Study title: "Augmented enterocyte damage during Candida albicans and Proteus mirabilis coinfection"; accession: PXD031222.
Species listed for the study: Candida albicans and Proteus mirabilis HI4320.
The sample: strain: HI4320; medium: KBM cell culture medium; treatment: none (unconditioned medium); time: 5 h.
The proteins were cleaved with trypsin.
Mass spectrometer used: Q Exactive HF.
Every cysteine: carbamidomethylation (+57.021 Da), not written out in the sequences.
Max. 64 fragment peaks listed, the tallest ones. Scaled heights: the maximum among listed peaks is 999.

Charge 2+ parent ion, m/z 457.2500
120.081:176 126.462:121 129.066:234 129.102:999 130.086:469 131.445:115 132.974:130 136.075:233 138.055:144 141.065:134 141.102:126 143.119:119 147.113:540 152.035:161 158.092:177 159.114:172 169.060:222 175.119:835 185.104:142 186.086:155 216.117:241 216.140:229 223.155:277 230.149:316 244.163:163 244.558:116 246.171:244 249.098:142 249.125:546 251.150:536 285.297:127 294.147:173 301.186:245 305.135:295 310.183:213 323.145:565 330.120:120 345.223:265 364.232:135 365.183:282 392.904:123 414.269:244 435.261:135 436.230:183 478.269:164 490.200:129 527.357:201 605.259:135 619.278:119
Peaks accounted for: 129.10 = y1-H2O, 130.09 = y1-NH3, 147.11 = y1, 158.09 = a2, 169.06 = b2-NH3, 186.09 = b2, 230.15 = y2-CH4SO, 294.15 = y2, 301.19 = y3-CH4SO, 305.14 = b3-H2O, 323.15 = b3, 364.23 = int(HLI), 365.18 = y3, 414.27 = y4-CH4SO, 436.23 = b4, 478.27 = y4, 527.36 = y5-CH4SO
Top hit: GQHLIAM(+15.99)K (almost certain, 99%)
Mods: oxidation on M7; Calculated mass: 912.4851 Da; Mass error: +0.4 ppm; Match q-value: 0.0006; From protein: Universal stress protein E (uspE, B4ETT2); Position in protein: 224-231; Species: Proteus mirabilis; Observed mass: 912.485 Da